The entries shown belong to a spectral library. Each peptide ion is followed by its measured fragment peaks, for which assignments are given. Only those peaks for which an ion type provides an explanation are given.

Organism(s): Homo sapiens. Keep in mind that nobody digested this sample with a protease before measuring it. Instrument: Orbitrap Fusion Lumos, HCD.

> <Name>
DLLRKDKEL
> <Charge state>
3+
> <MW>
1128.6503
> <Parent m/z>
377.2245
m/e	abundance	label
132.102	15	y1
201.123	100	a2
243.134	16	y2-H2O
385.729	24	y6-H2O²⁺
394.735	24	y6²⁺
442.272	20	y7-H2O²⁺
451.277	69	y7²⁺
499.784	9	b8²⁺
507.819	11	y8²⁺
513.315	14	int(LRKD)
ID confidence: very likely, 95%

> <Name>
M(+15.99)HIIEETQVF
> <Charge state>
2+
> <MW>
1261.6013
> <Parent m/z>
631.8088
m/e	abundance	label
110.071	28	imm H
120.081	57	imm F
166.086	67	y1
230.114	14	int(TQ)
265.155	43	y2
285.101	31	b2
398.185	43	b3
426.700	47	b7-H2O²⁺
435.706	20	b7²⁺
490.730	15	b8-H2O²⁺
511.270	44	b4
640.311	50	b5
769.355	91	b6
852.391	54	b7-H2O
870.405	40	b7
980.448	47	b8-H2O
998.461	100	b8
ID confidence: near certain, 99%